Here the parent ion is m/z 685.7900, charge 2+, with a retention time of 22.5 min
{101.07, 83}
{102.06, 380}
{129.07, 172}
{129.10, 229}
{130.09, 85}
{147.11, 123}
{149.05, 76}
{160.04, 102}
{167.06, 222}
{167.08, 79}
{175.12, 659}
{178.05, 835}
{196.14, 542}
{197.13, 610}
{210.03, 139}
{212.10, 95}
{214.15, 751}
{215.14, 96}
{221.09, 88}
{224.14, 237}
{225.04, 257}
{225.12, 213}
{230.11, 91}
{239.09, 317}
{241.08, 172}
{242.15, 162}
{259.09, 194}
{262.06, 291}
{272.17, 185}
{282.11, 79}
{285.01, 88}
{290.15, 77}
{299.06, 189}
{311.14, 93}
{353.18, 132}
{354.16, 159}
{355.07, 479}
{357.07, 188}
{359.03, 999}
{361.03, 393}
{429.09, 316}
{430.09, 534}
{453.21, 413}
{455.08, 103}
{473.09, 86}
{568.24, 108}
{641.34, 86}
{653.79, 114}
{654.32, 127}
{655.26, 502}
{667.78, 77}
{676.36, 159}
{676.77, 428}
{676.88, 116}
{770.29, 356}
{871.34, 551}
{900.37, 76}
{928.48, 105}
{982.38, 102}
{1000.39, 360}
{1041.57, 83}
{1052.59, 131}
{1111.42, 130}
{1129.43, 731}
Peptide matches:
  QIEETDSDYDR | 0.99
Monoisotopic mass: 1369.5634 Da | Neutral mass: 1369.565 Da | Order taken from the database: Q1-I2
Fragment annotation:
{101.07, 83} "a1"
{102.06, 380} "imm E"
{129.07, 172} "unknown"
{129.10, 229} "unknown"
{130.09, 85} "unknown"
{147.11, 123} "unknown"
{149.05, 76} "unknown"
{160.04, 102} "unknown"
{167.06, 222} "unknown"
{167.08, 79} "unknown"
{175.12, 659} "y1"
{178.05, 835} "unknown"
{196.14, 542} "unknown"
{197.13, 610} "unknown"
{210.03, 139} "unknown"
{212.10, 95} "unknown"
{214.15, 751} "a2"
{215.14, 96} "unknown"
{221.09, 88} "unknown"
{224.14, 237} "b2-H2O"
{225.04, 257} "unknown"
{225.12, 213} "b2-NH3"
{230.11, 91} "unknown"
{239.09, 317} "unknown"
{241.08, 172} "unknown"
{242.15, 162} "b2"
{259.09, 194} "unknown"
{262.06, 291} "unknown"
{272.17, 185} "unknown"
{282.11, 79} "unknown"
{285.01, 88} "unknown"
{290.15, 77} "y2"
{299.06, 189} "unknown"
{311.14, 93} "unknown"
{353.18, 132} "b3-H2O"
{354.16, 159} "b3-NH3"
{355.07, 479} "unknown"
{357.07, 188} "unknown"
{359.03, 999} "unknown"
{361.03, 393} "unknown"
{429.09, 316} "unknown"
{430.09, 534} "unknown"
{453.21, 413} "y3"
{455.08, 103} "unknown"
{473.09, 86} "unknown"
{568.24, 108} "y4"
{641.34, 86} "unknown"
{653.79, 114} "unknown"
{654.32, 127} "unknown"
{655.26, 502} "y5"
{667.78, 77} "unknown"
{676.36, 159} "unknown"
{676.77, 428} "unknown"
{676.88, 116} "unknown"
{770.29, 356} "y6"
{871.34, 551} "y7"
{900.37, 76} "b8-H2O"
{928.48, 105} "unknown"
{982.38, 102} "y8-H2O"
{1000.39, 360} "y8"
{1041.57, 83} "unknown"
{1052.59, 131} "unknown"
{1111.42, 130} "y9-H2O"
{1129.43, 731} "y9"

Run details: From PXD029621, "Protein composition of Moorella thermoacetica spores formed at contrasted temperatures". The sample material stems from Moorella thermoacetica ATCC 39073. The sample: strain: ATCC 39073; material: spores; treatment: sporulation at 55 °C; medium: meat liver agar; extract: total spore protein extract. Protease for the digest: trypsin. Fragmentation was carried out by HCD, with Exactive Plus as the instrument.